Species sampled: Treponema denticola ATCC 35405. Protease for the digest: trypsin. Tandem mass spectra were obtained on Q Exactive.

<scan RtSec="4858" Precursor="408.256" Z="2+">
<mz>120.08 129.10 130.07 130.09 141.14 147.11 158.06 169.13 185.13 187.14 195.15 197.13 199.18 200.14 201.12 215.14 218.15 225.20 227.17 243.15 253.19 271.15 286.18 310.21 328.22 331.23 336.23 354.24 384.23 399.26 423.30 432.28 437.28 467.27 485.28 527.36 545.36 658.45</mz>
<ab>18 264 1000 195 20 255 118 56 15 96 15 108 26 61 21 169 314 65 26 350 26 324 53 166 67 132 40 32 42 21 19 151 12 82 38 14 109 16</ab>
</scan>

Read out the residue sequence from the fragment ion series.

Precursor: m/z 408.256; charge: 2+; neutral mass: 814.497 Da.

y fragments, read from the C-terminus, starting with one water and one proton (19.018):
y1 147.11: +128.09 = K
y2 218.15: +71.04 = A
y3 331.23: +113.08 = L/I
y4 432.28: +101.05 = T
y5 545.36: +113.08 = L/I
y6 658.45: +113.09 = L/I
Delta mass, final y ion to intact peptide (MH+): 157.05 = M with the terminal +26.02

b ladder (N-terminus first), start = proton (1.007):
b1 158.06: +157.05 = M with the terminal +26.02
b2 271.15: +113.09 = L/I
b3 384.23: +113.08 = L/I
b4 485.28: +101.05 = T
Subtracting water and the last b ion from MH+: 312.21 = tentatively R + R

The assignment is [Delta:H(2)C(2)]-MLITLAK, and calculation gives its mass as 814.499 Da. These steps cannot tell L from I.

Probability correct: 90%
Fragment assignments:
  147.11 y1 +K
  218.15 y2 +A
  331.23 y3 +L
  432.28 y4 +T
  545.36 y5 +I
  658.45 y6 +L
  158.06 b1 +[Delta:H(2)C(2)]-M
  271.15 b2 +L
  384.23 b3 +I
  485.28 b4 +T
  129.10 y1-H2O
  130.09 y1-NH3
  200.14 y2-H2O
  201.12 y2-NH3
  527.36 y5-H2O
  467.27 b4-H2O
  130.07 a1
  243.15 a2
  185.13 int. LA
  187.14 int. IT-CO
  197.13 int. IT-H2O
  199.18 int. LI-CO
  215.14 int. IT
  227.17 int. LI
  286.18 int. TLA
  310.21 int. LIT-H2O
  328.22 int. LIT
  399.26 int. ITLA